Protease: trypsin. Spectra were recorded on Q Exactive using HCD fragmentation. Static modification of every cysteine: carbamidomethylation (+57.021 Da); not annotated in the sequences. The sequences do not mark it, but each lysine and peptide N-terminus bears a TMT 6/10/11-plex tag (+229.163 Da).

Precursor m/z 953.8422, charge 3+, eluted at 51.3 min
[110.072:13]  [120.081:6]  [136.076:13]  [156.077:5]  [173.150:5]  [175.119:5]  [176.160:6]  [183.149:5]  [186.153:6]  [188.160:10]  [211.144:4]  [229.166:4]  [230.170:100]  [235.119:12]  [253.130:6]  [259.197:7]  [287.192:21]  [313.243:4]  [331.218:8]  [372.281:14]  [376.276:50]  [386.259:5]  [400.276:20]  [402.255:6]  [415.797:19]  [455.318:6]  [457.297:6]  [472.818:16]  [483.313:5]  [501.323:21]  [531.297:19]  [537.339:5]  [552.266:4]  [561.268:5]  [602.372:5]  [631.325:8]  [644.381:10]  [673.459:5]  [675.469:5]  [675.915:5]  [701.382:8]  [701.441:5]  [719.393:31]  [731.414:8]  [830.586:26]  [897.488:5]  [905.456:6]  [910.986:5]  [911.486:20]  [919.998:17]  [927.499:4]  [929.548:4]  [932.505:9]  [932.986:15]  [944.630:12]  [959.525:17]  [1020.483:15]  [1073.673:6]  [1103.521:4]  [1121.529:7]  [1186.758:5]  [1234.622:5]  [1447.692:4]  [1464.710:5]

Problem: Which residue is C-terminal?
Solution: K (lysine).

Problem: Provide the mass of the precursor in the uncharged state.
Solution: M = (m/z − 1.00728) × 3 = 2858.505 Da.

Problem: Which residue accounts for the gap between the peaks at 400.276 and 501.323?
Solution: Delta = 101.047; match: threonine (T) (residue mass 101.048).

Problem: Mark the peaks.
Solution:
imm(Y): 136.076
cleaved tag: 230.170
a1: 259.197
b1: 287.192
a2: 372.281
y1: 376.276
b2: 400.276
y3^2+: 415.797
PK internal: 455.318
y4^2+: 472.818
b3-18: 483.313
b3: 501.323
y5^2+: 537.339
b4-18: 701.382
b4: 719.393
y8-17^2+: 731.414
y3: 830.586
b6: 905.456
parent-64^3+: 932.505
y4: 944.630
b7: 1020.483
y5: 1073.673
b8-18: 1103.521
b8: 1121.529
y6: 1186.758
b9: 1234.622

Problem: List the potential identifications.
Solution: GITW(diox)GEDTLM(ox)EYLENPKK
Confidence in the match: 0.90
Other candidates: none

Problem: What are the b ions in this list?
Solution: b1, b2, b3, b4, b6, b7, b8 and b9.